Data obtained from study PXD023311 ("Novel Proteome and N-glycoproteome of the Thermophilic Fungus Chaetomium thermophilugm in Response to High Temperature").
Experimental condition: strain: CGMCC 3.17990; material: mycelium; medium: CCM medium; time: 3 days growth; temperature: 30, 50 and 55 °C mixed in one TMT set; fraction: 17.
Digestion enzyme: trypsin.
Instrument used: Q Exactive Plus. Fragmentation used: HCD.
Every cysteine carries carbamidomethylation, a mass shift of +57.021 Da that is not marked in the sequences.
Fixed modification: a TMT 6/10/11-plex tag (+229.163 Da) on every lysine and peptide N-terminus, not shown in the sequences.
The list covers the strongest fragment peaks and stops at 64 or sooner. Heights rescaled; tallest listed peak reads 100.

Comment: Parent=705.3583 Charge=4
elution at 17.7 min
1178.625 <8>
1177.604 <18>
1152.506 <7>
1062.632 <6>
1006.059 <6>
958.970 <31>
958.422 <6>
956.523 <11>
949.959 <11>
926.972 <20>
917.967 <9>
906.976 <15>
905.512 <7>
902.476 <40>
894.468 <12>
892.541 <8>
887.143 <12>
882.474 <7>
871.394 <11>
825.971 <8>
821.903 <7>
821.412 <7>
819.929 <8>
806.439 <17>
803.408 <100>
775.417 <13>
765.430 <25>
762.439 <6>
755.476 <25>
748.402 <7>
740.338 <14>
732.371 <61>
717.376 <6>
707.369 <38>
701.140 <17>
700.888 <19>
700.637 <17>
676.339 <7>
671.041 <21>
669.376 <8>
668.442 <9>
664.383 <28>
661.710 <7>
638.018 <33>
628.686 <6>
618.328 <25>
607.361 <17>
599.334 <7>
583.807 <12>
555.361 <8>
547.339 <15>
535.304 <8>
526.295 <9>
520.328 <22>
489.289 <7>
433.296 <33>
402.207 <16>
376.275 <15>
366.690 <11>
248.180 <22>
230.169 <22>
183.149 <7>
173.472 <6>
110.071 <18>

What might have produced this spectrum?
ATSENAVPIASHSM[Oxidation]PWETGSSGK
Estimated probability: 99%
Alternative assignments: nothing close

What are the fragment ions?
110.071 imm H, 230.169 cleaved tag, 376.275 y1, 433.296 y2, 489.289 b3, 520.328 y3, 607.361 y4, 618.328 b4, 664.383 y5, 732.371 b5, 748.402 y6-NH3, 765.430 y6, 775.417 a6, 803.408 b6, 821.412 b14++, 894.468 y7, 902.476 b7, 926.972 y16-CH4SO++, 949.959 y16-H2O++, 958.970 y16++, 1177.604 y9

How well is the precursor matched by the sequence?
Calculation gives m/z 705.3575, hence an error of +1.1 ppm.